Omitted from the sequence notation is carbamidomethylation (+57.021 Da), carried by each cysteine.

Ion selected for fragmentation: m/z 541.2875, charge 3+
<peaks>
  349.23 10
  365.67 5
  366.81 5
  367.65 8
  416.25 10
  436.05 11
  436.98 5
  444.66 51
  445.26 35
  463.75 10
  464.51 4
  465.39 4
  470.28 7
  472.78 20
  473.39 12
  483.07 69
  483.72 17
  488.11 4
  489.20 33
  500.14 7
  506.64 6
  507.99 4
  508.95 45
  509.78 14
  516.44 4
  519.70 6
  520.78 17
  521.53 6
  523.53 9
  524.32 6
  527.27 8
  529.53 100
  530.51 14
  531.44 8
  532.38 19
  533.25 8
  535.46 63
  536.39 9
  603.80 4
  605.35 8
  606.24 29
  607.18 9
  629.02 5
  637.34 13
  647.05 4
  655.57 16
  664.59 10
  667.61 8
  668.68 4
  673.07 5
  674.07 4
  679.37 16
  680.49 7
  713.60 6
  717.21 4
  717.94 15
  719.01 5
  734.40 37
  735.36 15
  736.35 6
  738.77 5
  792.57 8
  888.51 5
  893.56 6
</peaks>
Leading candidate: IQHLLEPGQAWSSR (confidence 99%)
Monoisotopic mass: 1620.8372 Da; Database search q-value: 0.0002; Protein's organism: Ceratopteris richardii; Order not fixed by the main ion series: I1-L5, E6-P7, A10-W11, S12-R14
Peak identities: {"y3": 349.23, "y5": 606.24, "y6": 734.40, "b5": 605.35, "b7(2+)": 416.25, "b9(2+)": 508.95, "b11(2+)": 637.34, "y8(2+) or b8(2+)": 444.66, "y5 iso1": 607.18, "y6 iso1": 735.36}

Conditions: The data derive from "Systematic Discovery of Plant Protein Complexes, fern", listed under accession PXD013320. Biological source: Ceratopteris richardii. Conditions of this sample: run type: fraction series; material: frond extract; extract: native extract, size exclusion chromatography. Protease for the digest: trypsin. Analysis was carried out on Orbitrap Fusion. Fragment m/z values are accurate only to about 0.5.